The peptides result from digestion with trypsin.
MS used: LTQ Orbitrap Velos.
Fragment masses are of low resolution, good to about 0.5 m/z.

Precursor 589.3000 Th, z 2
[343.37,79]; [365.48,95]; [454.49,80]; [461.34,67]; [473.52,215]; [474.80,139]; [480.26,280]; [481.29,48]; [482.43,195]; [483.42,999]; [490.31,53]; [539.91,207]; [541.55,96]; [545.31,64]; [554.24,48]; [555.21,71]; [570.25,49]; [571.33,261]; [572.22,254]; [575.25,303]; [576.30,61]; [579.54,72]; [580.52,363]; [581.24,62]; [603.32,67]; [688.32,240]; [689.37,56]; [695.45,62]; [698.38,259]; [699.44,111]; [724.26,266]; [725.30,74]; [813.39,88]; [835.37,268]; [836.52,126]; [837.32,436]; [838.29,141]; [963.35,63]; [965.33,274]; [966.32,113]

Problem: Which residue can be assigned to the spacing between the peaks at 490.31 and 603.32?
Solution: For a gap of 113.01, the match is leucine or isoleucine (L/I), with residue mass 113.08.

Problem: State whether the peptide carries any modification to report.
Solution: No, none.

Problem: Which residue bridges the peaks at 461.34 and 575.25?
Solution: It works out to 113.91, which fits asparagine (N) (residue mass 114.04).

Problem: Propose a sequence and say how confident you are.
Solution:
1. VDQFLNNEAK: 90%

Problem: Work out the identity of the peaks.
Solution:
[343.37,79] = b3; [365.48,95] = ?; [454.49,80] = ?; [461.34,67] = y4; [473.52,215] = ?; [474.80,139] = ?; [480.26,280] = ?; [481.29,48] = ?; [482.43,195] = y8^2+; [483.42,999] = ?; [490.31,53] = b4; [539.91,207] = y9^2+; [541.55,96] = ?; [545.31,64] = ?; [554.24,48] = ?; [555.21,71] = ?; [570.25,49] = ?; [571.33,261] = ?; [572.22,254] = ?; [575.25,303] = y5; [576.30,61] = y5 13C; [579.54,72] = ?; [580.52,363] = p-H2O^2+; [581.24,62] = ?; [603.32,67] = b5; [688.32,240] = y6; [689.37,56] = ?; [695.45,62] = ?; [698.38,259] = ?; [699.44,111] = ?; [724.26,266] = ?; [725.30,74] = ?; [813.39,88] = b7-H2O; [835.37,268] = y7; [836.52,126] = y7 13C; [837.32,436] = ?; [838.29,141] = ?; [963.35,63] = y8; [965.33,274] = ?; [966.32,113] = ?

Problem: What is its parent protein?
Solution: 6-phosphogluconate dehydrogenase, decarboxylating (BEMITA_LOCUS4717, A0A7S5HG05), residues 40 to 49.

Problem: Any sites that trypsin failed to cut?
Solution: Zero.